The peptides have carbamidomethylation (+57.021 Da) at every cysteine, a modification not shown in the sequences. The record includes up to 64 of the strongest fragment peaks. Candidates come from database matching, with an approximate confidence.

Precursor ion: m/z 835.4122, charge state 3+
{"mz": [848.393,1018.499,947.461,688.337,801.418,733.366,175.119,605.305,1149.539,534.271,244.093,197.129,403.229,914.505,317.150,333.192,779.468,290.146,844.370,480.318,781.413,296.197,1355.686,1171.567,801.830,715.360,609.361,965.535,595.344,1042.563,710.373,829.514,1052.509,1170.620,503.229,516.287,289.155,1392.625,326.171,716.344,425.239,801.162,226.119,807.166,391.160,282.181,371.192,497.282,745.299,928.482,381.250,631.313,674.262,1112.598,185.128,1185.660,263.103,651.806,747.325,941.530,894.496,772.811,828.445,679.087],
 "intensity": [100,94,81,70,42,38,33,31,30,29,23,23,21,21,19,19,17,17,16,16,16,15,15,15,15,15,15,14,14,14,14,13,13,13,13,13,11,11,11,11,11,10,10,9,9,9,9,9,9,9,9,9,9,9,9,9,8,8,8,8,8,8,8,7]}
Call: IAPVVEGLDAFDQMAVDQAMIDR
Posterior probability: 99%
Competing matches: none in contention
Modified residues: none; Chemical formula: C108H174N28O36S2; Intensity explained: 60%; Cleavages seen: 19 of 22; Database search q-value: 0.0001; Protein: Enolase (eno, P77972); Organism: Synechocystis sp.
Peak labels: y1 175.119, b2 185.128, int PV 197.129, int DQ 244.093, int FD 263.103, b3 282.181, y2 290.146, int PVV 296.197, b4 381.250, int FDQ 391.160, y3 403.229, int PVVE 425.239, b5 480.318, y4 534.271, int PVVEGL 595.344, y5 605.305, b6 609.361, y6-H2O 715.360, y6-NH3 716.344, y6 733.366, b8 779.468, y7 848.393, b9 894.496, y8 947.461, b10 965.535, y9 1018.499, b11 1112.598, y10 1149.539, b13 1355.686, y12 1392.625

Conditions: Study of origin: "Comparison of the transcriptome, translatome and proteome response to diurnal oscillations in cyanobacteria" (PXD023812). This one is from Synechocystis sp. PCC 6803 substr. GT-I. Conditions of this sample: strain: PCC 6803 substrain GT-I; material: cells; medium: BG-11; setting: turbidostat photobioreactor, artificial day-night light regime, 7% CO2. Proteolytic enzyme: trypsin. Instrument used: Q Exactive HF. Fragmentation used: HCD.